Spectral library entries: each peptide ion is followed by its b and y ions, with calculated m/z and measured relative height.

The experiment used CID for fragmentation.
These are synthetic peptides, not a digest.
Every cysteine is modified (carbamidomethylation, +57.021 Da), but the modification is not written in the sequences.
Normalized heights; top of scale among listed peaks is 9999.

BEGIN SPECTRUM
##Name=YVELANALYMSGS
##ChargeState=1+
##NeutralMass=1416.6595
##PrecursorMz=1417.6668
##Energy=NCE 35
mz:505.266 ab:300 = b4
mz:544.207 ab:200 = y5
mz:576.303 ab:200 = b5
mz:657.291 ab:200 = y6
mz:690.346 ab:500 = b6
mz:728.328 ab:400 = y7
mz:761.383 ab:1700 = b7
mz:842.371 ab:1100 = y8
mz:874.467 ab:3100 = b8
mz:913.408 ab:500 = y9
mz:1026.492 ab:500 = y10
mz:1037.530 ab:6699 = b9
mz:1155.535 ab:700 = y11
mz:1168.571 ab:9999 = b10
mz:1255.603 ab:6899 = b11
mz:1312.624 ab:5000 = b12
END SPECTRUM

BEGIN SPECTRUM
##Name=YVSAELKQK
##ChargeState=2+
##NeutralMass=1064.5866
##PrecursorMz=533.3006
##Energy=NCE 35
mz:263.139 ab:1500 = b2
mz:275.171 ab:300 = y2
mz:350.171 ab:400 = b3
mz:402.235 ab:3999 = y7^2
mz:403.266 ab:600 = y3
mz:451.769 ab:1100 = y8^2
mz:516.350 ab:1200 = y4
mz:550.251 ab:200 = b5
mz:645.393 ab:1100 = y5
mz:663.335 ab:300 = b6
mz:716.430 ab:1100 = y6
mz:791.430 ab:200 = b7
mz:803.462 ab:9999 = y7
mz:902.531 ab:300 = y8
mz:919.488 ab:400 = b8
END SPECTRUM

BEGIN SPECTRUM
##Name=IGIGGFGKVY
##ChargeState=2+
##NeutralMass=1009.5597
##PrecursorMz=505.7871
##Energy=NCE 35
mz:171.113 ab:700 = b2
mz:182.081 ab:4599 = y1
mz:281.150 ab:1500 = y2
mz:284.197 ab:1000 = b3
mz:341.218 ab:800 = b4
mz:365.716 ab:300 = b8^2
mz:398.240 ab:500 = b5
mz:409.245 ab:300 = y3
mz:415.250 ab:1500 = b9^2
mz:420.734 ab:3501 = y8^2
mz:449.245 ab:200 = y9^2
mz:466.266 ab:2099 = y4
mz:545.308 ab:1000 = b6
mz:602.330 ab:100 = b7
mz:613.334 ab:1400 = y5
mz:670.356 ab:3100 = y6
mz:727.377 ab:8197 = y7
mz:730.425 ab:3501 = b8
mz:829.493 ab:9999 = b9
mz:840.461 ab:1400 = y8
mz:897.483 ab:1500 = y9
END SPECTRUM

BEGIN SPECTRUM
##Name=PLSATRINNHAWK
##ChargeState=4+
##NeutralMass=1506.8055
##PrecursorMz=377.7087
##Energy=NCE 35
mz:147.113 ab:400 = y1
mz:211.144 ab:900 = b2
mz:271.148 ab:700 = y4^2
mz:298.176 ab:400 = b3
mz:313.685 ab:300 = b6^2
mz:328.169 ab:300 = y5^2
mz:333.192 ab:900 = y2
mz:346.858 ab:200 = y8^3
mz:369.213 ab:8998 = b4
mz:370.227 ab:300 = b7^2
mz:392.548 ab:600 = b11^3
mz:404.229 ab:2099 = y3
mz:427.248 ab:4399 = b8^2
mz:433.230 ab:9999 = y11^3
mz:441.733 ab:200 = y7^2
mz:454.574 ab:1800 = b12^3
mz:470.261 ab:400 = b5
mz:470.925 ab:3899 = y12^3
mz:484.270 ab:1000 = b9^2
mz:519.783 ab:100 = y8^2
mz:541.288 ab:1200 = y4
mz:552.799 ab:500 = b10^2
mz:570.307 ab:1300 = y9^2
mz:588.318 ab:700 = b11^2
mz:605.826 ab:1800 = y10^2
mz:626.362 ab:100 = b6
mz:649.342 ab:1899 = y11^2
mz:655.331 ab:200 = y5
END SPECTRUM

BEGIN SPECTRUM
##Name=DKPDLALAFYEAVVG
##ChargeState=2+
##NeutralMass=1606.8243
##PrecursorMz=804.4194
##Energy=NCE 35
mz:244.129 ab:612 = b2
mz:274.176 ab:204 = y3
mz:341.182 ab:102 = b3
mz:345.213 ab:204 = y4
mz:456.209 ab:306 = b4
mz:474.256 ab:510 = y5
mz:567.795 ab:306 = b10^2
mz:569.293 ab:1837 = b5
mz:632.316 ab:918 = b11^2
mz:637.319 ab:2754 = y6
mz:640.330 ab:4184 = b6
mz:667.835 ab:7040 = b12^2
mz:717.369 ab:9999 = b13^2
mz:746.906 ab:408 = y14^2
mz:753.414 ab:8774 = b7
mz:766.903 ab:9081 = b14^2
mz:784.388 ab:2041 = y7
mz:824.451 ab:5815 = b8
mz:855.425 ab:1428 = y8
mz:968.509 ab:918 = y9
mz:971.520 ab:6020 = b9
mz:1039.546 ab:510 = y10
mz:1134.583 ab:1837 = b10
mz:1152.630 ab:204 = y11
mz:1263.626 ab:1224 = b11
mz:1334.663 ab:2856 = b12
mz:1364.710 ab:1428 = y13
mz:1433.731 ab:5917 = b13
END SPECTRUM

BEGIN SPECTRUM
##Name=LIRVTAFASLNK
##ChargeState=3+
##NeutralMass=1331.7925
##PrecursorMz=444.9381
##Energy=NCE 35
mz:147.113 ab:100 = y1
mz:227.175 ab:500 = b2
mz:231.140 ab:400 = y4^2
mz:261.156 ab:700 = y2
mz:266.658 ab:1700 = y5^2
mz:292.200 ab:800 = b5^2
mz:327.719 ab:2300 = b6^2
mz:340.192 ab:7499 = y6^2
mz:374.240 ab:2099 = y3
mz:375.711 ab:900 = y7^2
mz:383.277 ab:300 = b3
mz:401.253 ab:5000 = b7^2
mz:426.235 ab:1000 = y8^2
mz:436.771 ab:3401 = b8^2
mz:461.272 ab:9501 = y4
mz:480.287 ab:1000 = b9^2
mz:482.345 ab:400 = b4
mz:532.309 ab:9999 = y5
mz:536.829 ab:200 = b10^2
mz:553.819 ab:4699 = y10^2
mz:583.393 ab:1400 = b5
mz:593.851 ab:400 = b11^2
mz:610.362 ab:1300 = y11^2
mz:654.430 ab:7099 = b6
mz:679.377 ab:3100 = y6
mz:750.414 ab:700 = y7
mz:801.498 ab:1800 = b7
mz:872.535 ab:300 = b8
END SPECTRUM

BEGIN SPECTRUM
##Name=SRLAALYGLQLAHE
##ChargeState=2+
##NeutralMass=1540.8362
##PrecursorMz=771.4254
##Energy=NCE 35
mz:244.140 ab:100 = b2
mz:285.119 ab:2300 = y2
mz:356.156 ab:1100 = y3
mz:357.224 ab:300 = b3
mz:416.737 ab:300 = b8^2
mz:428.262 ab:400 = b4
mz:469.241 ab:900 = y4
mz:473.279 ab:300 = b9^2
mz:499.299 ab:700 = b5
mz:522.280 ab:100 = y9^2
mz:537.309 ab:600 = b10^2
mz:557.798 ab:400 = y10^2
mz:593.851 ab:800 = b11^2
mz:597.299 ab:800 = y5
mz:612.383 ab:2099 = b6
mz:629.369 ab:700 = b12^2
mz:697.899 ab:4299 = b13^2
mz:710.383 ab:1000 = y6
mz:727.909 ab:1200 = y13^2
mz:775.446 ab:200 = b7
mz:832.468 ab:900 = b8
mz:930.468 ab:1500 = y8
mz:945.552 ab:1700 = b9
mz:1043.552 ab:600 = y9
mz:1073.610 ab:2500 = b10
mz:1114.589 ab:600 = y10
mz:1185.626 ab:200 = y11
mz:1186.694 ab:3100 = b11
mz:1257.731 ab:9999 = b12
mz:1298.710 ab:400 = y12
END SPECTRUM

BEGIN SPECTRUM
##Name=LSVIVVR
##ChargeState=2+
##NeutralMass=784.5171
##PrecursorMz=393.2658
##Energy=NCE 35
mz:175.119 ab:600 = y1
mz:201.123 ab:4099 = b2
mz:274.187 ab:1200 = y2
mz:293.208 ab:2800 = y5^2
mz:300.192 ab:1100 = b3
mz:336.724 ab:2700 = y6^2
mz:373.256 ab:4199 = y3
mz:413.276 ab:1500 = b4
mz:486.340 ab:7900 = y4
mz:512.344 ab:600 = b5
mz:585.408 ab:9999 = y5
mz:611.413 ab:200 = b6
mz:672.440 ab:1899 = y6
END SPECTRUM

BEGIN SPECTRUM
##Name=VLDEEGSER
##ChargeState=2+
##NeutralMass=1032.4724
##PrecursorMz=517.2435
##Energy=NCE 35
mz:175.119 ab:100 = y1
mz:213.160 ab:1999 = b2
mz:304.162 ab:200 = y2
mz:328.187 ab:700 = b3
mz:391.194 ab:400 = y3
mz:411.167 ab:200 = y7^2
mz:448.215 ab:2199 = y4
mz:457.229 ab:800 = b4
mz:467.709 ab:600 = y8^2
mz:577.258 ab:1600 = y5
mz:586.272 ab:900 = b5
mz:643.293 ab:200 = b6
mz:706.300 ab:1400 = y6
mz:821.327 ab:9999 = y7
mz:859.368 ab:100 = b8
mz:934.411 ab:500 = y8
END SPECTRUM

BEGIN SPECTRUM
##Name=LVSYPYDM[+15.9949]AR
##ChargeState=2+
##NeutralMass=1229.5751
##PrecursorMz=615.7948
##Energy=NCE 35
mz:213.160 ab:1300 = b2
mz:300.192 ab:800 = b3
mz:384.671 ab:2400 = y6^2
mz:393.191 ab:200 = y3
mz:463.255 ab:800 = b4
mz:466.203 ab:1100 = y7^2
mz:508.218 ab:200 = y4
mz:509.719 ab:2099 = y8^2
mz:559.253 ab:400 = y9^2
mz:560.308 ab:200 = b5
mz:671.282 ab:500 = y5
mz:768.334 ab:9999 = y6
mz:838.398 ab:200 = b7
mz:931.398 ab:1700 = y7
mz:1018.430 ab:5497 = y8
END SPECTRUM

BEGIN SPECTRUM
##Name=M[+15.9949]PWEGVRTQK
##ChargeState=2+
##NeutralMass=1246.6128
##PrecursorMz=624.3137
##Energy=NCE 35
mz:245.095 ab:625 = b2
mz:376.219 ab:1250 = y3
mz:431.175 ab:1875 = b3
mz:502.270 ab:9999 = y8^2
mz:532.320 ab:3750 = y4
mz:550.796 ab:5624 = y9^2
mz:560.217 ab:8749 = b4
mz:688.410 ab:8124 = y6
mz:716.307 ab:1250 = b6
mz:817.453 ab:5624 = y7
mz:872.408 ab:1250 = b7
mz:1003.532 ab:3125 = y8
mz:1100.585 ab:625 = y9
mz:1101.515 ab:1875 = b9
END SPECTRUM

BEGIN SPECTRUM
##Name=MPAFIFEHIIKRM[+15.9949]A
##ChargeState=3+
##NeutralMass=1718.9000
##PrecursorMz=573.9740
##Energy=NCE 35
mz:229.101 ab:200 = b2
mz:300.138 ab:400 = b3
mz:374.231 ab:200 = y6^2
mz:393.191 ab:200 = y3
mz:442.760 ab:900 = y7^2
mz:447.206 ab:200 = b4
mz:487.234 ab:500 = b8^2
mz:507.282 ab:600 = y8^2
mz:521.286 ab:1000 = y4
mz:543.776 ab:500 = b9^2
mz:560.290 ab:500 = b5
mz:580.816 ab:500 = y9^2
mz:634.370 ab:500 = y5
mz:637.358 ab:1999 = y10^2
mz:710.892 ab:3100 = y11^2
mz:746.411 ab:4699 = y12^2
mz:747.455 ab:1700 = y6
mz:794.937 ab:9999 = y13^2
mz:836.401 ab:200 = b7
mz:973.460 ab:100 = b8
END SPECTRUM

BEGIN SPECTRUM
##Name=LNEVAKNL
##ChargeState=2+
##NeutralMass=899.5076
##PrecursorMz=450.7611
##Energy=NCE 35
mz:132.102 ab:375 = y1
mz:228.134 ab:6376 = b2
mz:246.145 ab:2500 = y2
mz:328.192 ab:375 = b6^2
mz:337.198 ab:1000 = y6^2
mz:357.177 ab:5624 = b3
mz:374.240 ab:2876 = y3
mz:385.214 ab:2876 = b7^2
mz:394.219 ab:1374 = y7^2
mz:445.277 ab:4250 = y4
mz:456.245 ab:750 = b4
mz:527.282 ab:2250 = b5
mz:544.345 ab:6747 = y5
mz:655.377 ab:3000 = b6
mz:673.388 ab:9999 = y6
mz:769.420 ab:2375 = b7
mz:787.431 ab:1750 = y7
END SPECTRUM